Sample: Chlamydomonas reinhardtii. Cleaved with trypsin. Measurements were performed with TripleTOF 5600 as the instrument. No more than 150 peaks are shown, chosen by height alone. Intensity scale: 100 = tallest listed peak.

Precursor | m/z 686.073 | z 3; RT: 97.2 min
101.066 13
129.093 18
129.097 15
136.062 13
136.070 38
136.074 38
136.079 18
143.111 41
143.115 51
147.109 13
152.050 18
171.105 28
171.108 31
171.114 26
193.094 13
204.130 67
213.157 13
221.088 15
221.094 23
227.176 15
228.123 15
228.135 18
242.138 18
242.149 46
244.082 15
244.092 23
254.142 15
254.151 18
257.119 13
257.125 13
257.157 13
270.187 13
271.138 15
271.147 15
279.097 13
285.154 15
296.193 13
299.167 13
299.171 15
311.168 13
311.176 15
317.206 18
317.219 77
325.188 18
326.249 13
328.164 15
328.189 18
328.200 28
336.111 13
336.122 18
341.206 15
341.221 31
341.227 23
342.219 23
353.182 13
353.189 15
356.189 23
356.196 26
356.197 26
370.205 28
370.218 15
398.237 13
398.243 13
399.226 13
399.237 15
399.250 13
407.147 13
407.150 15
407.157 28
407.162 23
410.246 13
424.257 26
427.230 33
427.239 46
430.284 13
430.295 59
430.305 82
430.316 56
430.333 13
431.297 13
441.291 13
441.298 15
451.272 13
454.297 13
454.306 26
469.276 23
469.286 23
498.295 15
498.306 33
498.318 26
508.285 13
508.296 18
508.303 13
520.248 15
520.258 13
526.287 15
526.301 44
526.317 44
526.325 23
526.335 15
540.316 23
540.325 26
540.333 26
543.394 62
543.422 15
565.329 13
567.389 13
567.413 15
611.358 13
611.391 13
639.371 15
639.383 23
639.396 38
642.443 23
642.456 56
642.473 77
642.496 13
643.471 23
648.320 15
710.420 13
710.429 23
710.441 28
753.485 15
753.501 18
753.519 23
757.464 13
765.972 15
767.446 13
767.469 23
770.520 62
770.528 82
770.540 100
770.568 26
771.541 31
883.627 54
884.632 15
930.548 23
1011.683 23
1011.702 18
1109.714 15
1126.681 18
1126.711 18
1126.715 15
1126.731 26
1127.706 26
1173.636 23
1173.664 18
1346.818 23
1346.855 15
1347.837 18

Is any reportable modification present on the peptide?
No reportable modification.

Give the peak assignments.
317.219 y3+
430.305 y4+
543.394 y5+
642.456 y6+
770.520 y7+
1126.681 y10+
171.114 b2+
242.149 b3+
299.171 b4+
370.205 b5+
427.230 b6+
526.301 b7+
639.383 b8+
710.429 b9+
767.446 b10+
753.501 y7-NH3+
508.296 b7-H2O+
399.237 a6+
498.306 a7+
611.391 a8+
228.135 int(VAG)
257.125 int(AGAG)
285.154 int(GAGV)
336.122 int(GYD)
341.221 int(LQV)
407.157 int(YDQ)
454.306 int(LQVI)
469.276 int(QLQV)
136.074 Y immonium

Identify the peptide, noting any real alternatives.
  AVAGAGVLAGYDQLQVILLGK - 0.99

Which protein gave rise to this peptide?
ADP,ATP carrier protein (ABT, P27080), residues 281 to 301.

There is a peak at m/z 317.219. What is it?
The signal at m/z 317.219 corresponds to y3+, namely the last 3 residues (LGK), charge 1+.

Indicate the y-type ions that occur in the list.
y3, y4, y5, y6, y7 and y10.

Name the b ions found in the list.
b2, b3, b4, b5, b6, b7, b8, b9 and b10.